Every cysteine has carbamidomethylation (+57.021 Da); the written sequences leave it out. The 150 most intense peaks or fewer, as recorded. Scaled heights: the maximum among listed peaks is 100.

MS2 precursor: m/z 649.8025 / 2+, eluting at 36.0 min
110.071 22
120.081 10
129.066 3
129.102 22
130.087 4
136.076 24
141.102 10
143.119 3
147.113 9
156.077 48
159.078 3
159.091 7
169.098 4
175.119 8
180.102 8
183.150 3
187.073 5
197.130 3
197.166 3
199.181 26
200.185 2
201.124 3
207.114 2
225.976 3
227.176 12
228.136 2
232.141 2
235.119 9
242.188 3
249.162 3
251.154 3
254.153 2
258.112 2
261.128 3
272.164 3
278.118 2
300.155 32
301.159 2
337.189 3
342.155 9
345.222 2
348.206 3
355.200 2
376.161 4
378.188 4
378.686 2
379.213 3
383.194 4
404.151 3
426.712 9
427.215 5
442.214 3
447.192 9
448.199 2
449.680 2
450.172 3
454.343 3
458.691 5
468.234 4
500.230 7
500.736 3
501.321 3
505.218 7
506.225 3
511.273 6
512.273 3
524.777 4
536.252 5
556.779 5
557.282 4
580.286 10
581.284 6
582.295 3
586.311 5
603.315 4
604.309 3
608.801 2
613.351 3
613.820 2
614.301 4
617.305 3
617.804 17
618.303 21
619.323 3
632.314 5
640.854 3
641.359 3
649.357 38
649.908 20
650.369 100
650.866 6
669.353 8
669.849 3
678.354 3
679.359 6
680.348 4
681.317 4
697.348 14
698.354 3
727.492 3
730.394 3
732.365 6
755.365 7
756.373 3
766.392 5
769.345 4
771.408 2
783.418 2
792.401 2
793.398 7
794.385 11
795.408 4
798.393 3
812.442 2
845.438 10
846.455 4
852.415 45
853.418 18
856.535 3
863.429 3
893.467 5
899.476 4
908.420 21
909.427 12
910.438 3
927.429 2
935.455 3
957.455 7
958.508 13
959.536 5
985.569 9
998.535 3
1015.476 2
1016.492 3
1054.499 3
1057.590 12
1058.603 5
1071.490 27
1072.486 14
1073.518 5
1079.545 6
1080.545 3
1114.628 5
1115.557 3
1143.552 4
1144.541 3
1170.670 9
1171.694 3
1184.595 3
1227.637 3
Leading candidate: ADLM[Oxidation]PHLYWH (99%)
Modified residues: oxidation on M4; Chemical formula: C61H83N15O15S; Theoretical neutral mass: 1297.5914 Da; Precursor error: -0.7 ppm; Explained intensity: 36%; Bonds covered: 8 of 9; Observed mass: 1297.590 Da; Termini: one end was not made by the enzyme; Stretches of unproven order: A1-D2
Annotation: {"156.077": "y1 +H", "342.155": "y2 +W", "505.218": "y3 +Y", "618.303": "y4 +L", "755.365": "y5 +H", "378.188": "y5^2+", "852.415": "y6 +P", "426.712": "y6^2+", "500.230": "y7^2+ +M[Oxidation]", "556.779": "y8^2+ +L", "187.073": "b2 +AD", "300.155": "b3 +L", "447.192": "b4 +M[Oxidation]", "681.317": "b6 +PH", "794.385": "b7 +L", "957.455": "b8 +Y", "1143.552": "b9 +W", "935.455": "y7-CH4SO", "468.234": "y7-CH4SO^2+", "383.194": "b4-CH4SO", "617.305": "b6-CH4SO", "730.394": "b7-CH4SO", "159.078": "a2", "272.164": "a3", "766.392": "a7", "617.804": "precursor-CH4SO^2+", "348.206": "internal PHL", "697.348": "internal PHLYW", "110.071": "imm H", "136.076": "imm Y", "159.091": "imm W", "301.159": "b3 13C", "378.686": "y5^2+ 13C", "427.215": "y6^2+ 13C", "448.199": "b4 13C", "500.736": "y7^2+ 13C", "506.225": "y3 13C", "557.282": "y8^2+ 13C", "698.354": "internal PHLYW 13C", "756.373": "y5 13C", "853.418": "y6 13C"}

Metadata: Taxon: Scophthalmus maximus. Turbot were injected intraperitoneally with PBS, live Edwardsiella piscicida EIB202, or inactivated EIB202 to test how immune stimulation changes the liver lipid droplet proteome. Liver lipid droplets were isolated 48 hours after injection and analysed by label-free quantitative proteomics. Sample details: material: liver lipid droplets; time: 48 hours post-injection; treatment: PBS injection (control). Proteolytic enzyme: trypsin. MS/MS on Q Exactive HF, fragmentation by HCD.